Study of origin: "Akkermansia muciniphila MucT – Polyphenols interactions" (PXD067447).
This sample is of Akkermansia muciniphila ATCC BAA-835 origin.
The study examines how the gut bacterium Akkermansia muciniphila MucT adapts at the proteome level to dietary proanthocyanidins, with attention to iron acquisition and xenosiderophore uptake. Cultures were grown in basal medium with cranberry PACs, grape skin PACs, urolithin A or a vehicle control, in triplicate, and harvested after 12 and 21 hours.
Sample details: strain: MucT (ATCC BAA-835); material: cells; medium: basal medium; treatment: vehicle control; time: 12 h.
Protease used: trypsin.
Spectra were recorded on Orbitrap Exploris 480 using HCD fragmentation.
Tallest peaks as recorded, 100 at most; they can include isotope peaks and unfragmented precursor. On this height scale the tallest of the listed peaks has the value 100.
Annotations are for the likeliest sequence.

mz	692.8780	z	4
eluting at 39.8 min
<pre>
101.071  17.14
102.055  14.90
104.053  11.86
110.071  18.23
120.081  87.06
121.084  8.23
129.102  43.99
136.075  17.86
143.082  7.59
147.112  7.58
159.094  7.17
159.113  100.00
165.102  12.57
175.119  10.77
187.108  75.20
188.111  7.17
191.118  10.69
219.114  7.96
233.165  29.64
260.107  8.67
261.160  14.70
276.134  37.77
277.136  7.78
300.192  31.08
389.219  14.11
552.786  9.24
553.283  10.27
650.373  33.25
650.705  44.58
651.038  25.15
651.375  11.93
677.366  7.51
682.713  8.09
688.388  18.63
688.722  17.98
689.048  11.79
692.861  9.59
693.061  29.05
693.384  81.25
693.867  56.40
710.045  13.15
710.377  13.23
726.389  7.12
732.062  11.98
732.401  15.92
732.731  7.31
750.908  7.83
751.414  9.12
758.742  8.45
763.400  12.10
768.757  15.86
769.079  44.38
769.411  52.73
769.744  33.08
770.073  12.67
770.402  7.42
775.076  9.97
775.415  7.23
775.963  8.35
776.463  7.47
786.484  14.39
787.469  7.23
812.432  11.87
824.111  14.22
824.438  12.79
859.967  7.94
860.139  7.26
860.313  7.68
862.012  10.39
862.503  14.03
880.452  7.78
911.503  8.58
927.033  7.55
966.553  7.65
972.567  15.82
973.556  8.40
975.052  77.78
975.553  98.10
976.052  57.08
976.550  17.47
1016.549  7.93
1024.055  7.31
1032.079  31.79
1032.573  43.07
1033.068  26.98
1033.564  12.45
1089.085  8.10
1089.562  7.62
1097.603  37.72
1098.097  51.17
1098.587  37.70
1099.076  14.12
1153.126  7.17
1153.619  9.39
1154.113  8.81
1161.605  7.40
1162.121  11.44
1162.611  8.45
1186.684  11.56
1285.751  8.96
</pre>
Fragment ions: 101.071 = immonium Q; 102.055 = immonium E; 104.053 = immonium M; 110.071 = immonium H; 120.081 = immonium F; 121.084 = immonium F 13C; 129.102 = y1-H2O; 147.112 = y1; 159.094 = immonium W; 159.113 = a2; 187.108 = b2; 188.111 = b2 13C; 233.165 = LF-CO internal; 260.107 = QM internal; 261.160 = LF internal; 276.134 = FQ internal; 277.136 = FQ internal 13C; 300.192 = b3; 389.219 = LFQ internal; 650.373 = y17³⁺; 650.705 = y17³⁺ 13C; 651.038 = y17³⁺ 13C2; 651.375 = y17³⁺ 13C3; 688.388 = y18³⁺; 688.722 = y18³⁺ 13C; 732.062 = y19³⁺; 732.401 = y19³⁺ 13C; 732.731 = y19³⁺ 13C2; 775.963 = y13²⁺; 776.463 = y13²⁺ 13C; 786.484 = y7; 862.012 = y15²⁺; 972.567 = y8; 975.052 = y17²⁺; 975.553 = y17²⁺ 13C; 976.052 = y17²⁺ 13C2; 976.550 = y17²⁺ 13C3; 1032.079 = y18²⁺; 1032.573 = y18²⁺ 13C; 1033.068 = y18²⁺ 13C2; 1033.564 = y18²⁺ 13C3; 1089.085 = y19-NH3²⁺; 1097.603 = y19²⁺; 1098.097 = y19²⁺ 13C; 1153.126 = y20-NH3²⁺; 1153.619 = y20-NH3²⁺ 13C; 1154.113 = y20-NH3²⁺ 13C2; 1161.605 = y20²⁺; 1186.684 = y10; 1285.751 = y11
Leading candidate: SVLFQMNPETAHKVTLWGLRLAEK
Conf.: almost certain
Formula: C126H202N34O34S
Matched intensity: 63%
Backbone bonds with an ion: 13 of 23
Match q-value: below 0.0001
Species: Akkermansia muciniphila
Order not shown by the fragments: S1-V2, P8-E9, T10-A11, H12-K13, T15-L16, G18-E23